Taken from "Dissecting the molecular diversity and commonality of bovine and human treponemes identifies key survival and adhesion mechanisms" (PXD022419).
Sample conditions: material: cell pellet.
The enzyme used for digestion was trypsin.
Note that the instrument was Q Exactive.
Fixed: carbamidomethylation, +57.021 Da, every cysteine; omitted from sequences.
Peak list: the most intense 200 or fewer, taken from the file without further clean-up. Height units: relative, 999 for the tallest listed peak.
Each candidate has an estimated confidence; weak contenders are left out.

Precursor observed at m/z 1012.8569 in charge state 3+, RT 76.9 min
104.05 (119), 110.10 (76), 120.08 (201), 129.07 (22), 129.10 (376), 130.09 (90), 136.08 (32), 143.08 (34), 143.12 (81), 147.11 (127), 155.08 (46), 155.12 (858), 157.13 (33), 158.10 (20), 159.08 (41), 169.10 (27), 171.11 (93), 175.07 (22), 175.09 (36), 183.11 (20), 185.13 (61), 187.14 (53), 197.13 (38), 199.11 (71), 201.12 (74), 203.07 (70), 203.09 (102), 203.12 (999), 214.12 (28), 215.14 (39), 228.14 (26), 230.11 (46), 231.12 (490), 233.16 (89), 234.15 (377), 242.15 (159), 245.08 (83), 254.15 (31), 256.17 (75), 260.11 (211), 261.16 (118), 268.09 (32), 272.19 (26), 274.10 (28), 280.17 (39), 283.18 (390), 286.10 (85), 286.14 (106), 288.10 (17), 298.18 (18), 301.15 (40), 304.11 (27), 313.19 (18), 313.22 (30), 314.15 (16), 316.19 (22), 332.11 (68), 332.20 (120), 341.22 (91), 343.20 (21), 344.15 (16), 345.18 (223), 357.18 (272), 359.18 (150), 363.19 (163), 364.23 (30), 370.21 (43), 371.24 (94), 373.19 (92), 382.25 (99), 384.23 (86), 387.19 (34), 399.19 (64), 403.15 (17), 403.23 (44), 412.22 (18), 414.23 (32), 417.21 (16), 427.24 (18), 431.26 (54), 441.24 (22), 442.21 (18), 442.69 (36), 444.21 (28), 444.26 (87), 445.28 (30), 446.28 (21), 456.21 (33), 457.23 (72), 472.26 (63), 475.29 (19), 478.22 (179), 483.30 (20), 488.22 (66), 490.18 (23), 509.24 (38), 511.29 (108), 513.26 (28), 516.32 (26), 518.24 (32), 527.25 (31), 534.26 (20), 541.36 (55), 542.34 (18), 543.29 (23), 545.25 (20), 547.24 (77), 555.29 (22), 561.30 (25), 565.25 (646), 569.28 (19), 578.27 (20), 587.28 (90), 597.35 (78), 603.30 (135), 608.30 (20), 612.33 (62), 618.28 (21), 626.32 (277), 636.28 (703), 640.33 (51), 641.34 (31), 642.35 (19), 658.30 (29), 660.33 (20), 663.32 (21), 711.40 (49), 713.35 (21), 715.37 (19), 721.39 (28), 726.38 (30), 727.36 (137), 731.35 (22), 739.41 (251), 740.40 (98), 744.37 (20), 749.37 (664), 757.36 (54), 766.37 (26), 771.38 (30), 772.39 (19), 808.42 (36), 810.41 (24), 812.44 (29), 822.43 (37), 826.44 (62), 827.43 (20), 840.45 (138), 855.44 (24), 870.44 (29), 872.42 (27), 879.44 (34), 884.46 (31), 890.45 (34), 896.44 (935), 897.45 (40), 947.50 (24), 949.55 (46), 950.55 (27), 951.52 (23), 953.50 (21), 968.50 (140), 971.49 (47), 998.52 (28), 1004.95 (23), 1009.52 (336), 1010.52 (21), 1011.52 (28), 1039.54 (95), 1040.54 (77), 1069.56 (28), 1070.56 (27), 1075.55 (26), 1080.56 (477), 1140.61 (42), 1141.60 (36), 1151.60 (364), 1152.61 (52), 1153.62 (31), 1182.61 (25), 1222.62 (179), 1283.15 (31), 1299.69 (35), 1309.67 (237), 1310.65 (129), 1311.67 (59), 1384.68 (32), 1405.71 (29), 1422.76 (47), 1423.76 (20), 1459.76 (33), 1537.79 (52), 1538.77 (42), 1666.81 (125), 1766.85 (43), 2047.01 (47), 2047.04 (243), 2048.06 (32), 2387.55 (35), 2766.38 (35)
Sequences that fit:
1. VMAGLDSTITPGKVEDISAAALFLASDESK (very strong)
Elemental formula: C132H218N32O47S; Theoretical neutral mass: 3035.5373 Da; Mass error: +3.8 ppm; Intensity explained: 70%; Cleavages seen: 21 of 29; Protein match: Oxidoreductase, short chain dehydrogenase/reductase family protein (FUT82_04375, A0A0B7GW07); Neutral mass: 3035.549 Da
Annotation: 104.05 M immonium, 120.08 F immonium, 129.07 int AG, 129.10 y1-H2O, 130.09 y1-NH3, 143.08 int AA, 143.12 int GL-CO, 147.11 y1, 155.08 int PG, 157.13 int AL-CO, 159.08 int SA, 171.11 int GL, 175.07 int DS-CO, 175.09 int MA-CO, 183.11 int IS-H2O, 185.13 int AL, 187.14 int TI-CO, 197.13 int TI-H2O, 199.11 int TP, 201.12 int IS, 203.07 int DS, 203.09 int MA, 203.12 a2, 214.12 int AAA, 215.14 int TI, 230.11 int SAA, 231.12 b2, 233.16 int LF-CO, 234.15 y2, 242.15 int AGL, 245.08 int ED, 256.17 int AAL, 260.11 int MAG, 261.16 int LF, 274.10 int ASD, 283.18 int PGK, 286.10 int DST-H2O, 286.14 int GLD, 298.18 int TIT-H2O, 301.15 int SAAA, 304.11 int DST, 316.19 int TIT, 332.11 int SDE, 332.20 int ALF, 343.20 int ISAA, 344.15 int VED, 345.18 y3-H2O, 357.18 int AGLD, 359.18 b4, 363.19 y3, 373.19 int MAGL, 382.25 int PGKV, 384.23 int TPGK, 387.19 int DISA, 403.15 int ASDE, 414.23 int GKVE, 444.26 a5, 457.23 int VEDI, 472.26 b5, 478.22 y4, 511.29 int PGKVE, 547.24 y5-H2O, 565.25 y5, 569.28 b6-H2O, 587.28 b6, 603.30 y12-NH3++, 618.28 y6-H2O, 626.32 int PGKVED, 636.28 y6, 731.35 y7-H2O, 749.37 y7, 757.36 b8-H2O, 855.44 b17-H2O++, 870.44 b9-H2O, 896.44 y8, 947.50 y18++, 971.49 b10-H2O, 1009.52 y9, 1010.52 y9 13C, 1080.56 y10, 1151.60 y11, 1222.62 y12, 1283.15 y25++, 1309.67 y13, 1405.71 y14-NH3, 1422.76 y14, 1423.76 y14 13C, 1537.79 y15, 1666.81 y16